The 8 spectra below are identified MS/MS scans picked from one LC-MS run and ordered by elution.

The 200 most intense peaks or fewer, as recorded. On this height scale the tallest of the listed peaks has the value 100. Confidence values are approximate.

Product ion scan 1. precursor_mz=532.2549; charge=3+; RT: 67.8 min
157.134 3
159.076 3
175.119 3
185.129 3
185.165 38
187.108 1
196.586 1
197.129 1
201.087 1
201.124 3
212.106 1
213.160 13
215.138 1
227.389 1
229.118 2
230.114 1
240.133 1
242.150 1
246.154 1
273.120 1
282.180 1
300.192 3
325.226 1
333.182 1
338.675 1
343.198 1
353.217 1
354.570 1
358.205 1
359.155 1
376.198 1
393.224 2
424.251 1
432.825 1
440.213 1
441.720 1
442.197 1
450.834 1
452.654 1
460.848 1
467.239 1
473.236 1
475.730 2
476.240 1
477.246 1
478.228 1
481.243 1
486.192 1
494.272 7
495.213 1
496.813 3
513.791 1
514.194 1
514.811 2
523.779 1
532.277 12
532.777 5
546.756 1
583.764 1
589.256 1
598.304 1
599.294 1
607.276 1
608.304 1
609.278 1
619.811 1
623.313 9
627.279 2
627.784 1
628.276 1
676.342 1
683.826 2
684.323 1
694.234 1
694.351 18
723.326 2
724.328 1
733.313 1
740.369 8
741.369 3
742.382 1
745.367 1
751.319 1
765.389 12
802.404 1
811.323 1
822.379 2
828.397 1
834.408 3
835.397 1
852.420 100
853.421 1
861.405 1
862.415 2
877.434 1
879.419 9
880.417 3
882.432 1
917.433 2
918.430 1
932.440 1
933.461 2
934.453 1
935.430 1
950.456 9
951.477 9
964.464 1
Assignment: VEISSDSHPFYTGR
Match confidence: probable, 90%
Molecular formula: C70H103N19O24
Assignments: 175.119 y1, 201.124 a2, 229.118 b2, 333.182 y3, 583.764 y10(2+), 627.279 y11(2+), 627.784 y11(2+)+i, 683.826 y12(2+), 684.323 y12(2+)+i, 740.369 y6, 741.369 y6+i, 877.434 y7, 964.464 y8

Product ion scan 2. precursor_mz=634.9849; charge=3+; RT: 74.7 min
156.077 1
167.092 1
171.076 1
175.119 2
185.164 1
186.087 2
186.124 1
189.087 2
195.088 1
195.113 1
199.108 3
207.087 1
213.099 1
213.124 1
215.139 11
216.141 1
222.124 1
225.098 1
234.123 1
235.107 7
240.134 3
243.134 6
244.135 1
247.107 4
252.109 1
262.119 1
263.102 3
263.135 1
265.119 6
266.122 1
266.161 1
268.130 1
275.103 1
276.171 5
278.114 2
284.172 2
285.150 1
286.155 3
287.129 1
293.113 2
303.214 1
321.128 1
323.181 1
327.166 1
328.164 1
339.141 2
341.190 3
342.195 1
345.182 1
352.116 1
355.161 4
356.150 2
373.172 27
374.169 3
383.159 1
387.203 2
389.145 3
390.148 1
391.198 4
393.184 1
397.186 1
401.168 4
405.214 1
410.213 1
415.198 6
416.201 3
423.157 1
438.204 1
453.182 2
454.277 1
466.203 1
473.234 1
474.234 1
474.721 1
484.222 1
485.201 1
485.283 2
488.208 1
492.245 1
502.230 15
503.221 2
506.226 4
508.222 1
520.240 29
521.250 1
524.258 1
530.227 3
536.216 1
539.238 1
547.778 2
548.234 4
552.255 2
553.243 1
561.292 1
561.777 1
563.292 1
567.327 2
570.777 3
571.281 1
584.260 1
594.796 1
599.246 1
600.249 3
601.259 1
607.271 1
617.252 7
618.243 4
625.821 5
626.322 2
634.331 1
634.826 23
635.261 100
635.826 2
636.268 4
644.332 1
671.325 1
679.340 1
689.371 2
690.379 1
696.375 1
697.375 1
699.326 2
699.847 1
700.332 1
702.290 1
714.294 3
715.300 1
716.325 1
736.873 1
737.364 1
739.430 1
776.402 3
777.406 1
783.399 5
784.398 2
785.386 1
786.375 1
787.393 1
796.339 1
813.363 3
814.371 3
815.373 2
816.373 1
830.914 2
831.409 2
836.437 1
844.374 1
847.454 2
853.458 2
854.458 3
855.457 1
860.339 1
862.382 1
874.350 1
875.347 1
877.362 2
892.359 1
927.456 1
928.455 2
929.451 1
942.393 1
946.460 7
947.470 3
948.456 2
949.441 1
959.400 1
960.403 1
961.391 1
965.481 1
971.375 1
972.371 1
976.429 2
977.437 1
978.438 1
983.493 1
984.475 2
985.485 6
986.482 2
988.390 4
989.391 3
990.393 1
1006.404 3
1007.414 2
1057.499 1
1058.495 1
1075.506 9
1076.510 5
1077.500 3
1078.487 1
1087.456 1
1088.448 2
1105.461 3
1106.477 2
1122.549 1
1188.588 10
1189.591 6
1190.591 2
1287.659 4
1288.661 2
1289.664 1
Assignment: LESTGQVLEYSETYKR
Match confidence: secure, 99%
Molecular formula: C83H131N21O30
Assignments: 175.119 y1, 215.139 a2, 216.141 a2+i, 243.134 b2, 244.135 b2+i, 303.214 y2, 374.169 internal STGQ, 567.327 y4, 594.796 y9(2+), 644.332 y10(2+), 679.340 y5-NH3, 699.847 y11-NH3(2+), 736.873 y12(2+), 783.399 y6, 784.398 y6+i, 787.393 y13(2+), 830.914 y14(2+), 831.409 y14(2+)+i, 928.455 y7-H2O, 929.451 y7-H2O+i, 946.460 y7, 947.470 y7+i, 1057.499 y8-H2O, 1058.495 y8-H2O+i, 1075.506 y8, 1076.510 y8+i, 1188.588 y9, 1189.591 y9+i, 1190.591 y9+2i, 1287.659 y10, 1288.661 y10+i, 1289.664 y10+2i

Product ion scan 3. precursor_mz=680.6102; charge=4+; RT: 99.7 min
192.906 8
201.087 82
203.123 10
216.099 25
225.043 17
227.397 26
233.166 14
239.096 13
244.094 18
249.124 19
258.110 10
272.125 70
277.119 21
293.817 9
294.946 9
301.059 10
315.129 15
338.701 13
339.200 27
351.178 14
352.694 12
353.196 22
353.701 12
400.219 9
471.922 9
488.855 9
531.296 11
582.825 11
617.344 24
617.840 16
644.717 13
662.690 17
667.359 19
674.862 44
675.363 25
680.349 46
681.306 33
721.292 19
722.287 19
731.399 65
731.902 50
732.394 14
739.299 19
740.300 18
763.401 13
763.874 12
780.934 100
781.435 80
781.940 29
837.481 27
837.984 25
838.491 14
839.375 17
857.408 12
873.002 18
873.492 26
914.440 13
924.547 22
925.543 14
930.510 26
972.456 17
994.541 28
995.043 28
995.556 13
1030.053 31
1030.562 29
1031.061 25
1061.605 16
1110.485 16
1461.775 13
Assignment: AEALFEAGADAIVIDTAHGHSAGVLRK
Match confidence: secure, 99%
Molecular formula: C119H191N35O38
Assignments: 201.087 b2, 216.099 internal SAG, 244.094 internal GAD, 249.124 internal FE-CO, 258.110 internal EAG, 272.125 b3, 277.119 internal FE, 315.129 internal AGAD, 531.296 y10(2+), 617.344 y12(2+), 617.840 y12(2+)+i, 674.862 y13(2+), 675.363 y13(2+)+i, 731.399 y14(2+), 731.902 y14(2+)+i, 780.934 y15(2+), 781.435 y15(2+)+i, 781.940 y15(2+)+2i, 837.481 y16(2+), 837.984 y16(2+)+i, 838.491 y16(2+)+2i, 873.002 y17(2+), 924.547 y9, 925.543 y9+i, 930.510 y18(2+), 994.541 y20(2+), 995.043 y20(2+)+i, 1030.053 y21(2+), 1030.562 y21(2+)+i, 1031.061 y21(2+)+2i, 1061.605 y10, 1461.775 y14

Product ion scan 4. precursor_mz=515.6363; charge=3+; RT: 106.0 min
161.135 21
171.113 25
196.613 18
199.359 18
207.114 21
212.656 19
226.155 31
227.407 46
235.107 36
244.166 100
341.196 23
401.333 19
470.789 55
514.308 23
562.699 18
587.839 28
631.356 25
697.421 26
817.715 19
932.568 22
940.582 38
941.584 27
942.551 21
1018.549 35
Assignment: GILSFSPVHLHLPK
Match confidence: probable, 90%
Molecular formula: C74H117N19O17
Assignments: 171.113 b2, 207.114 internal SF-CO, 226.155 y2-H2O, 235.107 internal SF, 244.166 y2, 470.789 y8(2+), 587.839 y10(2+), 631.356 y11(2+), 940.582 y8, 941.584 y8+i

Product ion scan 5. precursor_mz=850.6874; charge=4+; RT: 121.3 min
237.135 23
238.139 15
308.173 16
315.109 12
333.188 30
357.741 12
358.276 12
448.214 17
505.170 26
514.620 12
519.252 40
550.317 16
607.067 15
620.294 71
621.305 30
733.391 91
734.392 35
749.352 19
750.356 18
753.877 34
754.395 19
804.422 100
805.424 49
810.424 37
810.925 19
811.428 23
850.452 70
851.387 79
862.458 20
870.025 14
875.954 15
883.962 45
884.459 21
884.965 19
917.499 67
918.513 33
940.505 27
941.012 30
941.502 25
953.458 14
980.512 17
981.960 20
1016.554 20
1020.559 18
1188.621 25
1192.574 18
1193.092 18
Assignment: VHAGLAVDTGVEKDNIFIMSNGDVLALTADSAR
Match confidence: secure, 99%
Molecular formula: C146H239N41O50S
Assignments: 237.135 b2, 308.173 b3, 333.188 y3, 448.214 y4, 519.252 y5, 620.294 y6, 733.391 y7, 734.392 y7+i, 753.877 b15(2+), 804.422 y8, 805.424 y8+i, 810.424 b16(2+), 810.925 b16(2+)+i, 811.428 b16(2+)+2i, 883.962 b17(2+), 884.459 b17(2+)+i, 884.965 b17(2+)+2i, 917.499 y9, 940.505 b18(2+), 941.012 b18(2+)+i, 1016.554 y10, 1020.559 b11, 1188.621 y12, 1192.574 b23(2+)

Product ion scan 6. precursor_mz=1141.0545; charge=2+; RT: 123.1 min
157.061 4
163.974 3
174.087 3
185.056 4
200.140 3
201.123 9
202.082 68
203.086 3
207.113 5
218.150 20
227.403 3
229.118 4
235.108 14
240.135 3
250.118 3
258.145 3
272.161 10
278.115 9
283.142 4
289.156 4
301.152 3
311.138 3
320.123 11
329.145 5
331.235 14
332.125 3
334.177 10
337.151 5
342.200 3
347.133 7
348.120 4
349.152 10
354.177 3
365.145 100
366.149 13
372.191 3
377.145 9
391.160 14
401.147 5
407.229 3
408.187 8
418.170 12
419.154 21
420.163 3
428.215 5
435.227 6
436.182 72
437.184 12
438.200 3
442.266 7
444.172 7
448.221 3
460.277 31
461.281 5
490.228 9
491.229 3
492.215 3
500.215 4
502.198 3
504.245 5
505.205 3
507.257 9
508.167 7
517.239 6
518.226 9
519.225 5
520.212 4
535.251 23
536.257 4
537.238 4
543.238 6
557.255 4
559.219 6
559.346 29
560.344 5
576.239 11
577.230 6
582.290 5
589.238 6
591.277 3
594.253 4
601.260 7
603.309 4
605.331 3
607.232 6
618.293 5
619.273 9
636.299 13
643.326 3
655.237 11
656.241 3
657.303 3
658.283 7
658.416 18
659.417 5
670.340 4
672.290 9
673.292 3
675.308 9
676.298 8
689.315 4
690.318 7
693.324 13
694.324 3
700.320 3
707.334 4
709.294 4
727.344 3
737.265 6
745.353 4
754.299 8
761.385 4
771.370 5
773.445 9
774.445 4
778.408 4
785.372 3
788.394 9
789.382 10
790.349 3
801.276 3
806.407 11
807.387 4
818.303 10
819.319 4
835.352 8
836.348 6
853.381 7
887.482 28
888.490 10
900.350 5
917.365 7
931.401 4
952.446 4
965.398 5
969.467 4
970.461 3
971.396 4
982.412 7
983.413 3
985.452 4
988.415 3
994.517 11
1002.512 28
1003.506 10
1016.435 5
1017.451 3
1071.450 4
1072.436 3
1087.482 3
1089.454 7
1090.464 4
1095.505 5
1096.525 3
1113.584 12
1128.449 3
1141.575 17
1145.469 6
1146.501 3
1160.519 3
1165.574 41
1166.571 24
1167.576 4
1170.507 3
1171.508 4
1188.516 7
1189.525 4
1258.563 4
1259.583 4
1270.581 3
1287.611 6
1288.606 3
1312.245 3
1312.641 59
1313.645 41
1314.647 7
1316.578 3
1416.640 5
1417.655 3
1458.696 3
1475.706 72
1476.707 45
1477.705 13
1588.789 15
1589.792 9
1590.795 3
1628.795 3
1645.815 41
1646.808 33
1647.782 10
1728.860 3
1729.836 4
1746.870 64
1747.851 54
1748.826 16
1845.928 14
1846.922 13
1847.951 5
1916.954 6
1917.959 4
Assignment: SNYAVTGLYFYDNDVVEIAK
Match confidence: secure, 99%
Molecular formula: C105H153N23O34
Assignments: 174.087 a2, 185.056 b2-NH3, 200.140 y2-H2O, 201.123 y2-NH3, 202.082 b2, 203.086 b2+i, 207.113 internal YA-CO, 218.150 y2, 229.118 internal VE, 235.108 internal YA, 240.135 internal VTG-H2O, 250.118 internal NY-CO, 258.145 internal VTG, 272.161 internal AVT, 278.115 internal NY, 283.142 internal YF-CO, 311.138 internal YF, 329.145 internal NDV, 331.235 y3, 334.177 internal YAV, 337.151 a3, 342.200 internal VEI, 347.133 b3-H2O, 348.120 b3-NH3, 349.152 internal NYA, 365.145 b3, 366.149 b3+i, 408.187 a4, 418.170 b4-H2O, 419.154 b4-NH3, 428.215 internal NDVV, 435.227 internal YAVT, 436.182 b4, 437.184 b4+i, 442.266 y4-H2O, 444.172 internal DNDV, 448.221 internal NYAV, 460.277 y4, 461.281 y4+i, 507.257 a5, 508.167 internal YDND, 517.239 b5-H2O, 518.226 b5-NH3, 519.225 b5-NH3+i, 535.251 b5, 536.257 b5+i, 559.346 y5, 618.293 b6-H2O, 619.273 b6-NH3, 636.299 b6, 658.416 y6, 659.417 y6+i, 675.308 b7-H2O, 676.298 b7-NH3, 693.324 b7, 694.324 b7+i, 773.445 y7, 774.445 y7+i, 778.408 a8, 788.394 b8-H2O, 789.382 b8-NH3, 806.407 b8, 887.482 y8, 888.490 y8+i, 952.446 b9-NH3, 969.467 b9, 1002.512 y9, 1165.574 y10, 1166.571 y10+i, 1167.576 y10+2i, 1312.641 y11, 1313.645 y11+i, 1314.647 y11+2i, 1475.706 y12, 1476.707 y12+i, 1477.705 y12+2i, 1588.789 y13, 1589.792 y13+i, 1590.795 y13+2i, 1628.795 y14-NH3, 1645.815 y14, 1646.808 y14+i, 1728.860 y15-H2O, 1729.836 y15-NH3, 1746.870 y15, 1845.928 y16, 1846.922 y16+i, 1916.954 y17, 1917.959 y17+i

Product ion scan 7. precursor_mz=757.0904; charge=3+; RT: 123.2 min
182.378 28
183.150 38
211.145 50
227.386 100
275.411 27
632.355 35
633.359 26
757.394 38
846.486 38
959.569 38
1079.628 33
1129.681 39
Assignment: LPLVDEEGSLSGLITIKDIEK
Match confidence: probable, 90%
Molecular formula: C101H173N23O35
Assignments: 183.150 a2, 211.145 b2, 632.355 y5, 633.359 y5+i, 846.486 y7, 959.569 y8, 1129.681 y10

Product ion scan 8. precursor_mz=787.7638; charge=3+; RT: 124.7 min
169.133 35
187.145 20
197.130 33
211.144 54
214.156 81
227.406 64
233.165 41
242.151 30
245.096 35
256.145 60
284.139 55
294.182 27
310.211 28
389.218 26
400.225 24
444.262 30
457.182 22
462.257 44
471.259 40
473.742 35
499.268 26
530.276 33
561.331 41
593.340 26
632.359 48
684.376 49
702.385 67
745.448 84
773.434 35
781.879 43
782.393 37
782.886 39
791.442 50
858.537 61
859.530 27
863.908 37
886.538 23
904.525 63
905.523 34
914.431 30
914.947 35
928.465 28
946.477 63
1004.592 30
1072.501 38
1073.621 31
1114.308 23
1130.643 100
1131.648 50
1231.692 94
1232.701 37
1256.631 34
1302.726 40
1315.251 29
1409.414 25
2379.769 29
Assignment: QIFVVDPM(+15.99)LATGGSAILAVDSLK
Match confidence: secure, 99%
Molecular formula: C106H177N25O33S
Assignments: 214.156 a2, 242.151 b2, 245.096 internal PM(+15.99), 389.218 b3, 462.257 y4, 471.259 b4-NH3, 561.331 y5, 632.359 y6, 684.376 b6-H2O, 702.385 b6, 745.448 y7, 858.537 y8, 928.465 b8-H2O, 946.477 b8, 1073.621 y11, 1130.643 y12, 1131.648 y12+i, 1231.692 y13, 1232.701 y13+i, 1302.726 y14

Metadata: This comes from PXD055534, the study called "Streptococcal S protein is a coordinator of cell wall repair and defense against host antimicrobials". The sample was taken from Streptococcus pneumoniae D39. The sample: strain: D39; material: cell lysate; medium: C+Y medium; time: exponential phase (OD600 0.2); extract: GFP-Trap pull-down. enzyme=trypsin. For these measurements the instrument was Orbitrap Exploris 480.